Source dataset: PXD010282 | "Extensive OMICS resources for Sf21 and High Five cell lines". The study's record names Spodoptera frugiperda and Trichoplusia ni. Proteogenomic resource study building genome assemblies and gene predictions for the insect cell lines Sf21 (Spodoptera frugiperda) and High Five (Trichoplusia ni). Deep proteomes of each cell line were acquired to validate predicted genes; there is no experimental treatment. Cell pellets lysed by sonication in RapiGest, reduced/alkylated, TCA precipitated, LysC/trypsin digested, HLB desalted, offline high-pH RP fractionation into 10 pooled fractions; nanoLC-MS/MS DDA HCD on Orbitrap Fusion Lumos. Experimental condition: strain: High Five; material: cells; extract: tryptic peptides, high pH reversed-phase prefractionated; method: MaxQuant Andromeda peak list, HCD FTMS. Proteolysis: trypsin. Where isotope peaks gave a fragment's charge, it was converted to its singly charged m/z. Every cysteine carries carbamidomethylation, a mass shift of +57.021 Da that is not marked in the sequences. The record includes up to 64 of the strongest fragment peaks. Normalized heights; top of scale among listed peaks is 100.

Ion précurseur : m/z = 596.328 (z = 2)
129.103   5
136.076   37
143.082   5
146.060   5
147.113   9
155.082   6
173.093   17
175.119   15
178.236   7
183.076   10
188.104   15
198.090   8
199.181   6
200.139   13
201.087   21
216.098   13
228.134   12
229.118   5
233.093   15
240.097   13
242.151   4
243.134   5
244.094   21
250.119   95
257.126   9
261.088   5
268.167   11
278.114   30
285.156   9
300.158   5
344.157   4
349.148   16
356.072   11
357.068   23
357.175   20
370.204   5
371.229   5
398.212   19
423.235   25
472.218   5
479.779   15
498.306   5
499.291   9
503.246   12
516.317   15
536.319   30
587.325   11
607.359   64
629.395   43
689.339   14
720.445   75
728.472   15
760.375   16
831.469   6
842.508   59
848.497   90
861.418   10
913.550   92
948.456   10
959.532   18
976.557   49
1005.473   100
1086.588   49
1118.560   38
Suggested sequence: NTQQLALTFR
Match confidence: 99%
Competing matches: none in contention
Molecular formula: C52H86N16O16
Share of listed intensity explained: 31%
Backbone bonds with an ion: 7 of 9
Source protein: Cleavage and polyadenylation specificity factor 73 isoform X1 (LOC113501978, A0A7E5WG57)
Location: 454-463
Precursor neutral mass: 1190.641 Da
Identified fragments:
175.12,y1
188.10,a2
198.09,b2-H2O
216.10,b2
344.16,b3
423.24,y3
472.22,b4
479.78,y8-H2O++
536.32,y4
587.33,prec-H2O++
607.36,y5
720.45,y6
831.47,y7-NH3
848.50,y7
959.53,y8-NH3
976.56,y8